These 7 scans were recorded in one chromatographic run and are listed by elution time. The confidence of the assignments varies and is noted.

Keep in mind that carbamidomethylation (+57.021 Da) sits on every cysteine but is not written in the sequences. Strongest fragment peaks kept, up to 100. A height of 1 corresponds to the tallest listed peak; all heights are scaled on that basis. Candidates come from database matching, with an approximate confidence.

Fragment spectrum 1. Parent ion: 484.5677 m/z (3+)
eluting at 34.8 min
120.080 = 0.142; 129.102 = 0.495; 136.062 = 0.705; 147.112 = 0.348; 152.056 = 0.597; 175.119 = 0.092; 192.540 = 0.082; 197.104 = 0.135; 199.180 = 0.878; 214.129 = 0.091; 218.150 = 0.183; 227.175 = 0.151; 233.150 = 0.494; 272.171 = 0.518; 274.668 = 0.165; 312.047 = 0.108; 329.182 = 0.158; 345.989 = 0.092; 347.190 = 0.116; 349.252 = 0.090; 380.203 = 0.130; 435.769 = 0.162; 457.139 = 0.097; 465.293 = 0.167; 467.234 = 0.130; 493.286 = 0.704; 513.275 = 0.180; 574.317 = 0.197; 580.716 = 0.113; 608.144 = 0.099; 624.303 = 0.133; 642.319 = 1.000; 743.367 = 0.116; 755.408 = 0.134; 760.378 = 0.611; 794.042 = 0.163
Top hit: GRPS[+79.9663]LTGENLEAK (near certain)
Species: Homo sapiens | Neutral mass: 1450.681 Da
Peak annotations: y1-H2O = 129.102; y1 = 147.112; b2-NH3 = 197.104; b2 = 214.129; y2 = 218.150; y3-H2O = 329.182; y3 = 347.190; b4-H3PO4 = 380.203; b5-H3PO4 = 493.286; y5 = 574.317; y7 = 760.378

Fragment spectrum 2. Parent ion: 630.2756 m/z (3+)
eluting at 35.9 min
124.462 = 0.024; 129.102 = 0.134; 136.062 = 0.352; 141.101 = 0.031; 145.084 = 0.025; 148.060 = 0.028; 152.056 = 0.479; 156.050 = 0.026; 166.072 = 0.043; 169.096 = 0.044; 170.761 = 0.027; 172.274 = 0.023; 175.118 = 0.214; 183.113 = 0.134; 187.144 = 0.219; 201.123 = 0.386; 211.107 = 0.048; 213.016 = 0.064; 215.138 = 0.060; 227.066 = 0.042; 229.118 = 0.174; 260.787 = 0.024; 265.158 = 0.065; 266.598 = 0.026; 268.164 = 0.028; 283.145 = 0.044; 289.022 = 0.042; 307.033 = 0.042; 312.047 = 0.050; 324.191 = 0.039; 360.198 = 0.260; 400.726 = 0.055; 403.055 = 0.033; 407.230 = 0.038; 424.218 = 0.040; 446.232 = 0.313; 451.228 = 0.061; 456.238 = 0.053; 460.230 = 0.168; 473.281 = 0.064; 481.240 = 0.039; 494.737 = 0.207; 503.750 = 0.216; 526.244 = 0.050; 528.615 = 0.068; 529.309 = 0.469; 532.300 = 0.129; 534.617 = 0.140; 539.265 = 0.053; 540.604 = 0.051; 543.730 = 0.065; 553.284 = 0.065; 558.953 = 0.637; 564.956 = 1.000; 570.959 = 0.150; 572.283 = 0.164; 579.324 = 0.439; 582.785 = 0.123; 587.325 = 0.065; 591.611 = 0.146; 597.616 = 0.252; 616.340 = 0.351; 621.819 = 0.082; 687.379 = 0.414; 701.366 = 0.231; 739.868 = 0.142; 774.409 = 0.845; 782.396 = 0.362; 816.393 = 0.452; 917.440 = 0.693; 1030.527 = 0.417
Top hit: TLS[+79.9663]RCS[+79.9663]LHSASPASVR (toss-up); T[+79.9663]LSRCS[+79.9663]LHSASPASVR (long shot); T[+79.9663]LS[+79.9663]RCSLHSASPASVR (long shot)
Same sequence; the site is what is uncertain.
Species: Homo sapiens | Neutral mass: 1887.805 Da
Peak annotations (first sequence): y1 = 175.118; a2 = 187.144; b2 = 215.138; y5(2+) = 265.158; y9(2+) = 456.238; y5 = 529.309; prec-H3PO4(3+) = 597.616; y6 = 616.340; y7 = 687.379; y8 = 774.409

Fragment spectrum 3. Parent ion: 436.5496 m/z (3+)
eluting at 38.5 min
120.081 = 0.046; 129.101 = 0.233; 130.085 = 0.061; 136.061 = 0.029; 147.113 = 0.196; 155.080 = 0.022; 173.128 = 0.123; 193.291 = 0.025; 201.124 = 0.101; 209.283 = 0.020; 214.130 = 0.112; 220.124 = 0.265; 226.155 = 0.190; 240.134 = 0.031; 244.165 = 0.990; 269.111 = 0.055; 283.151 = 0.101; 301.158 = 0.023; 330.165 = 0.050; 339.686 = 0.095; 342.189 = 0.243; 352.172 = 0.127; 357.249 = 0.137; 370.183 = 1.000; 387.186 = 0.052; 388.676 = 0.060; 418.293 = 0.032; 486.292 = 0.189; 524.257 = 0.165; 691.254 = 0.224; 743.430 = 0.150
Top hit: RGSS[+79.9663]PGSLEIPK (very likely); RGS[+79.9663]SPGSLEIPK (long shot)
Same sequence; the site is what is uncertain.
Species: Homo sapiens | Neutral mass: 1306.627 Da
Peak annotations (first sequence): y1-H2O = 129.101; y1-NH3 = 130.085; y1 = 147.113; int PG = 155.080; int SL-CO = 173.128; int SL = 201.124; b2 = 214.130; y2-H2O = 226.155; y2 = 244.165; b3-H2O = 283.151; int SLE = 330.165; y3 = 357.249; b4-H3PO4 = 370.183; int GSLE = 387.186; y4 = 486.292; b6-H3PO4 = 524.257; b7-H2O = 691.254; y7 = 743.430

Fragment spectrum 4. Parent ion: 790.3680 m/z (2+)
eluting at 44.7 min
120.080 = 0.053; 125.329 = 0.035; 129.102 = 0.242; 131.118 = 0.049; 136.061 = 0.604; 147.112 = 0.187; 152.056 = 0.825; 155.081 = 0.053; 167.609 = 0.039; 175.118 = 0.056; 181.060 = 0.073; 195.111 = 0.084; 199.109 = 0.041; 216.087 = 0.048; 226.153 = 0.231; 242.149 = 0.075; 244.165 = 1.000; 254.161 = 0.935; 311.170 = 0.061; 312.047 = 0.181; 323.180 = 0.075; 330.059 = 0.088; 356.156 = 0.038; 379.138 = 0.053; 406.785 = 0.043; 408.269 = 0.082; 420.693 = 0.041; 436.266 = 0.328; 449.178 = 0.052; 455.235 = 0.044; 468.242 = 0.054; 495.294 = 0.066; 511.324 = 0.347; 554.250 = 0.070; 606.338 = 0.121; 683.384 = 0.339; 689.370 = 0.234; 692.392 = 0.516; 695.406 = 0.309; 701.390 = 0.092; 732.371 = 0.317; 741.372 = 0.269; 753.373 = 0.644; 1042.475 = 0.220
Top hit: RPS[+79.9663]LPSS[+79.9663]PSPGLPK (toss-up); RPS[+79.9663]LPS[+79.9663]SPSPGLPK (long shot); RPSLPS[+79.9663]S[+79.9663]PSPGLPK (long shot)
Same sequence; the site is what is uncertain.
Species: Homo sapiens | Neutral mass: 1578.721 Da
Peak annotations (first sequence): y1-H2O = 129.102; y1 = 147.112; y2-H2O = 226.153; y2 = 244.165; b2 = 254.161; b3-H3PO4 = 323.180; b4-H3PO4 = 436.266; y5 = 511.324; y7 = 695.406; prec-H3PO4(2+) = 741.372

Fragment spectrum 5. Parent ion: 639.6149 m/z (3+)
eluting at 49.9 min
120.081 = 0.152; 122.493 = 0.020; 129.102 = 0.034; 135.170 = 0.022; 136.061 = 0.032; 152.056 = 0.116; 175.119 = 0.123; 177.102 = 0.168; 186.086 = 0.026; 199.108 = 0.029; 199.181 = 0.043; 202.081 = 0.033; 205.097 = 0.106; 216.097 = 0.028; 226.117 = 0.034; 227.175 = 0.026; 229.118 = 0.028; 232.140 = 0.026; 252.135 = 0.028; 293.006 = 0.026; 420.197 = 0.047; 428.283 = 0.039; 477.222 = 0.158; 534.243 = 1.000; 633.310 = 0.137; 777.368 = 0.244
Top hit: GFGQSNS[+79.9663]LPTAGSVGGGMGR (likely); GFGQS[+79.9663]NSLPTAGSVGGGMGR (long shot); GFGQSNSLPT[+79.9663]AGSVGGGMGR (long shot)
Same sequence; the site is what is uncertain.
Species: Homo sapiens | Neutral mass: 1915.823 Da
Peak annotations (first sequence): imm F = 120.081; y1 = 175.119; a2 = 177.102; int GQ = 186.086; int PT = 199.108; int SN = 202.081; b2 = 205.097; int QS = 216.097; y2 = 232.140; y4 = 420.197; y5 = 477.222; y6 = 534.243; y7 = 633.310; y9 = 777.368

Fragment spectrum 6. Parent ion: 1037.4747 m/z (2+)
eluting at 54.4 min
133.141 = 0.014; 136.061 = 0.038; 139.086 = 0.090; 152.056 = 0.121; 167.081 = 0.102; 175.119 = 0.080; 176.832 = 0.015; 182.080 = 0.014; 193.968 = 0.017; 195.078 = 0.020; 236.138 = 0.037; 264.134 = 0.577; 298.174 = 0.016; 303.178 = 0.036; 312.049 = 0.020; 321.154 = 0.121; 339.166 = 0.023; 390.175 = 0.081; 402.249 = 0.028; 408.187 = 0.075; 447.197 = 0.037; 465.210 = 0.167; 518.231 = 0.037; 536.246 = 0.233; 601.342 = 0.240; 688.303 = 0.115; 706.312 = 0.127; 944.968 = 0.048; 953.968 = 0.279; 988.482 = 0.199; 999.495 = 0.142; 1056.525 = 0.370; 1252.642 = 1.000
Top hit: S[+79.9663]PPGSGASTPVGPWDQAVQR (long shot); SPPGS[+79.9663]GASTPVGPWDQAVQR (long shot); SPPGSGAS[+79.9663]TPVGPWDQAVQR (long shot); SPPGSGAST[+79.9663]PVGPWDQAVQR (long shot)
Same sequence; the site is what is uncertain.
Species: Homo sapiens | Neutral mass: 2072.935 Da
Peak annotations (first sequence): b2-H3PO4 = 167.081; y1 = 175.119; b3-H3PO4 = 264.134; int TPV = 298.174; y2 = 303.178; b4-H3PO4 = 321.154; int PPGS = 339.166; y3 = 402.249; b5-H3PO4 = 408.187; b6-H3PO4 = 465.210; b7-H3PO4 = 536.246; y5 = 601.342; y19-H2O(2+) = 944.968; y19(2+) = 953.968; prec-H3PO4(2+) = 988.482; y8 = 999.495; y9 = 1056.525; y11 = 1252.642

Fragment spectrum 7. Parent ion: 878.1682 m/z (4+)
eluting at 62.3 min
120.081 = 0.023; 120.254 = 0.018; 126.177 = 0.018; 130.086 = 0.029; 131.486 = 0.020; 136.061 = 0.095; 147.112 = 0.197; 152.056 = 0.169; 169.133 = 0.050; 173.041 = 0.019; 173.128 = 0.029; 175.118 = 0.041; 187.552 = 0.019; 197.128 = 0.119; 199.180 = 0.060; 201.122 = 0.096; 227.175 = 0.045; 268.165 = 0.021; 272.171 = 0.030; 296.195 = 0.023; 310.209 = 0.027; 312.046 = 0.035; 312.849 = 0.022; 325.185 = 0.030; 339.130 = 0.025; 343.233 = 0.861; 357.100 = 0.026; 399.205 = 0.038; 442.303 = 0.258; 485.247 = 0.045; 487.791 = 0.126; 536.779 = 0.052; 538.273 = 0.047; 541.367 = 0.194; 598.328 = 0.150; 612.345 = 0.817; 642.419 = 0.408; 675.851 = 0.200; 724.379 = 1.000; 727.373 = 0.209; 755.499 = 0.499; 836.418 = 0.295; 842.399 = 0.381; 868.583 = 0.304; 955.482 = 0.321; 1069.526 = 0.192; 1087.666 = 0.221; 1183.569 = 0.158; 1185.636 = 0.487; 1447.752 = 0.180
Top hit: RAEQIEDINNTGTESASEEGDDS[+79.9663]LLITVVPVK (long shot); RAEQIEDINNTGTES[+79.9663]ASEEGDDSLLITVVPVK (long shot); RAEQIEDINNTGTESAS[+79.9663]EEGDDSLLITVVPVK (long shot); RAEQIEDINNTGT[+79.9663]ESASEEGDDSLLITVVPVK (long shot)
Same sequence; the site is what is uncertain.
Neutral mass: 3508.644 Da
Peak annotations (first sequence): y1-NH3 = 130.086; y1 = 147.112; int VP-CO = 169.133; int TV-CO = 173.128; int VP = 197.128; int LL-CO = 199.180; int TV = 201.122; int LL = 227.175; int VVP = 296.195; y3 = 343.233; y4 = 442.303; b4 = 485.247; y5 = 541.367; b5 = 598.328; y6 = 642.419; b6 = 727.373; y7 = 755.499; b7 = 842.399; y8 = 868.583; b8 = 955.482; b9 = 1069.526; b10 = 1183.569

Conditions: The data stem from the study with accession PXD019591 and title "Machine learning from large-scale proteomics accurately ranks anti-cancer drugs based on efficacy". The sample was obtained from Homo sapiens. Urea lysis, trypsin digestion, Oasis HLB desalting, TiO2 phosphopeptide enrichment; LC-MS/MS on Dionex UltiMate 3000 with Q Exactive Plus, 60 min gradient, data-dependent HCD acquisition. The sample: material: cancer cell line. Enzymatic digestion was performed using trypsin. Which instrument? Q Exactive Plus.